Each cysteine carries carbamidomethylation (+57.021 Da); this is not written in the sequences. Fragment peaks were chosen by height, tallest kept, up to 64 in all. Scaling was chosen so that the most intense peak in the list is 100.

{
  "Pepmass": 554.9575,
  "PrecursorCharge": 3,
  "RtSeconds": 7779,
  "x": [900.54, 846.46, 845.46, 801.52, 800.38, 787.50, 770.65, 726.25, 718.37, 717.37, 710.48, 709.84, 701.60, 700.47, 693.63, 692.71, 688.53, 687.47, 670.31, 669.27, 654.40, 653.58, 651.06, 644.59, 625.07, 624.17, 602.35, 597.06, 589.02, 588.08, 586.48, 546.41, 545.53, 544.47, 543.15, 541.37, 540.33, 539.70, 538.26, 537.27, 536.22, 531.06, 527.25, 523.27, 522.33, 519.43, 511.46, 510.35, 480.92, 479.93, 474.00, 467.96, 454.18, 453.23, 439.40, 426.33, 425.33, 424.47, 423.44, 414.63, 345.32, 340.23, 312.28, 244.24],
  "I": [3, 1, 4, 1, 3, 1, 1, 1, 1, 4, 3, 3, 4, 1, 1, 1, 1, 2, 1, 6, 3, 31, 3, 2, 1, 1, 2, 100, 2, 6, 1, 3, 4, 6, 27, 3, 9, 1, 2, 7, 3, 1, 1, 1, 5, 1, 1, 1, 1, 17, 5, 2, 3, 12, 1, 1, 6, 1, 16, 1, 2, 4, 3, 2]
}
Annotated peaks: {"345.32": "y3", "717.37": "y6", "845.46": "y7", "423.44": "y7²⁺", "479.93": "y8²⁺", "597.06": "y10²⁺", "653.58": "y11²⁺", "709.84": "y12²⁺", "340.23": "b3-H2O", "453.23": "b4-H2O", "540.33": "b5-H2O", "454.18": "b4-H2O 13C", "541.37": "b5-H2O 13C", "718.37": "y6 13C", "846.46": "y7 13C"}
Peptide: EDILSFIKDQETPK
Estimated probability: 99%
Close rivals: none
Precursor error: -0.3 ppm
Explained intensity: 60%
Backbone bonds with an ion: 7 of 13
Observed mass: 1661.851 Da

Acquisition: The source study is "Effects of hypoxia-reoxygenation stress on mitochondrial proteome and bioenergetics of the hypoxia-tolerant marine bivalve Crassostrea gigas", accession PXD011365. The sample comes from Magallana gigas. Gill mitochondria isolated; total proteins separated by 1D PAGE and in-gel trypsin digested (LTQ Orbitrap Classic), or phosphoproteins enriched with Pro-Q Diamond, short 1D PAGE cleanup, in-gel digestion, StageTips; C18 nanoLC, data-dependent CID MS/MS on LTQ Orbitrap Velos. Sample details: material: gill mitochondria; extract: phosphoprotein-enriched mitochondrial proteins. Enzyme used for proteolysis: trypsin. The fragmentation method was CID. MS2 resolution: low (0.5 m/z tolerance).